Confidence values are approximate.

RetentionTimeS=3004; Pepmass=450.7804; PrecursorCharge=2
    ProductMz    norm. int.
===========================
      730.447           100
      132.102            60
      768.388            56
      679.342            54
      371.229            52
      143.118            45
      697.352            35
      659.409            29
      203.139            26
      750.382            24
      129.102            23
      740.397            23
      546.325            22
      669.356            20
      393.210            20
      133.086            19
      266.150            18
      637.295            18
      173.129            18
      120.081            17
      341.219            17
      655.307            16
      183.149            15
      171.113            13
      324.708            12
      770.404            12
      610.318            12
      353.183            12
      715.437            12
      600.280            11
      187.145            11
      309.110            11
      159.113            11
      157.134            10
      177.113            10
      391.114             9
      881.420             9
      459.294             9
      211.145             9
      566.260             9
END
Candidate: AVALSALQK, 0.99
PTMs: none
Precursor error: +2.5 ppm
Intensity explained: 32%
Bonds covered: 4 of 8
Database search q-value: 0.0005
Species: Homo sapiens
Measured neutral mass: 899.546 Da
Residues whose order the peaks leave open: A1-V2, A6-K9
Peak labels:
- 129.102: y1-H2O+
- 143.118: a2+
- 171.113: b2+
- 371.229: y3-NH3+
- 459.294: y4+
- 546.325: y5+
- 659.409: y6+
- 730.447: y7+

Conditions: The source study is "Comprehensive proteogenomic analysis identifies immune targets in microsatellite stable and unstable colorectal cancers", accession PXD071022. organism=Homo sapiens. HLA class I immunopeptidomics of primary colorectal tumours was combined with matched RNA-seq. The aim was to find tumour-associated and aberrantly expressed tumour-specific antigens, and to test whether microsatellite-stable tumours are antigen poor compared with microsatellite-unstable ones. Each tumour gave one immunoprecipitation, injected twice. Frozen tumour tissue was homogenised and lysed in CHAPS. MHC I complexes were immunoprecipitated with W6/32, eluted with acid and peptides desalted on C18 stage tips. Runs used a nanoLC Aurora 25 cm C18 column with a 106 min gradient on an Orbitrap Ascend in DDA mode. These peptides were analyzed without prior protease digestion. Mass spectrometer used: Orbitrap Ascend.